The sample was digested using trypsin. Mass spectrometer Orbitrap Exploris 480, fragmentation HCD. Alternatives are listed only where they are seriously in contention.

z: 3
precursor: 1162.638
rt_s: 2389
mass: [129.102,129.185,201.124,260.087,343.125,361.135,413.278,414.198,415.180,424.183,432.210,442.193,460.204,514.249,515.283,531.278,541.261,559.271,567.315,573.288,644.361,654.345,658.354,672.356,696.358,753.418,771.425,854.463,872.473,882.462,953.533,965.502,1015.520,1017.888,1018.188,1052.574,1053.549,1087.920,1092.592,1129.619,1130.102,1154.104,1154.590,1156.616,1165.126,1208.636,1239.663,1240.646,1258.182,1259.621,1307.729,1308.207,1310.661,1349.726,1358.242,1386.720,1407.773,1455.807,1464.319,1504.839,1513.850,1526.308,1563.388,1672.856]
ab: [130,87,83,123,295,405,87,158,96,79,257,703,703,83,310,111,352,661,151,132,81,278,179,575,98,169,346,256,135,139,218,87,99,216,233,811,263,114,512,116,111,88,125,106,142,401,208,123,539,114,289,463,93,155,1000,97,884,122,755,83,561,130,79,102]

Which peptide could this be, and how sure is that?
SGDTVVLVTVVSATKVKEGQTFFPLSVEYKEK - 0.99

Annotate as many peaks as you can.
y1-H2O	129.102
internal TV	201.124
b3	260.087
b4-H2O	343.125
b4	361.135
internal TVVL	413.278
a5	432.210
b5-H2O	442.193
b5	460.204
a6	531.278
b6-H2O	541.261
b6	559.271
y4	567.315
a7	644.361
b7-H2O	654.345
b7	672.356
y5	696.358
b8-H2O	753.418
b8	771.425
b9-H2O	854.463
b9	872.473
y7	882.462
b10-H2O	953.533
y16++	965.502
y9	1092.592
y19++	1129.619
precursor-H2O+++	1156.616
y20++	1165.126
y21++	1208.636
y10	1239.663
y22++	1258.182
y23++	1307.729
y24-NH3++	1349.726
y24++	1358.242
y11	1386.720
y25++	1407.773
y26-NH3++	1455.807
y26++	1464.319
y27-H2O++	1504.839
y27++	1513.850
y28++	1563.388
y14	1672.856

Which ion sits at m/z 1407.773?
The peak at m/z 1407.773 is y25++: the last 25 residues (VTVVSATKVKEGQTFFPLSVEYKEK), charge 2+.